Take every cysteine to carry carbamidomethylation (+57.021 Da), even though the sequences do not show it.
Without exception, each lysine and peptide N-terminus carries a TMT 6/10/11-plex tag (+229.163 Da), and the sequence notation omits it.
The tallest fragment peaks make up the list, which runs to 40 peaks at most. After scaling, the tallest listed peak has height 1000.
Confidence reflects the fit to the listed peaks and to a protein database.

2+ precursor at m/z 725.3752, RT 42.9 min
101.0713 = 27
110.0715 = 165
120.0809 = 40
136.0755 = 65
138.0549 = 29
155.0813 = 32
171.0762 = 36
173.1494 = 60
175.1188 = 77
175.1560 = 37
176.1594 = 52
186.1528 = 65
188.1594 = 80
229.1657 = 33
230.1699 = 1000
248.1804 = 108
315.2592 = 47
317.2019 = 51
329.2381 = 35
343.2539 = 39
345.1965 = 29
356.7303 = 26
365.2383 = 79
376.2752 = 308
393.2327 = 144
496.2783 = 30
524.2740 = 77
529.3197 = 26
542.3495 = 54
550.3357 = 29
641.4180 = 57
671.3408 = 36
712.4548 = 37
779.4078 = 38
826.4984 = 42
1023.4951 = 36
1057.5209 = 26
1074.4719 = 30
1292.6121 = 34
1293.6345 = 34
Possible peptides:
#1 YMFSSNDK (good, 95%)
Precursor error: -1.2 ppm
Explained intensity: 58%
Bonds covered: 4 of 7
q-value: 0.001
Observed mass: 1448.736 Da
Stretches of unproven order: S4-D7
Annotation: 120.08 (immonium F) | 136.08 (immonium Y) | 230.17 (whole tag) | 365.24 (a(1)) | 376.28 (y(1)) | 393.23 (b(1)) | 496.28 (a(2)) | 524.27 (b(2)) | 671.34 (b(3)) | 779.41 (y(5)) | 1057.52 (y(7)) | 1074.47 (b(7))

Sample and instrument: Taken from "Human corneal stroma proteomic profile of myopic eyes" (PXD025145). The sample is from Homo sapiens. Sample conditions: run type: fraction series; material: corneal stroma tissue (surgical lenticule); clinical group: myopia; tmt channels: low myopia (3 pools) and high myopia (3 pools); fraction: fraction 8. Enzyme used for proteolysis: trypsin. The fragmentation method was HCD, and the measurements were made on Q Exactive.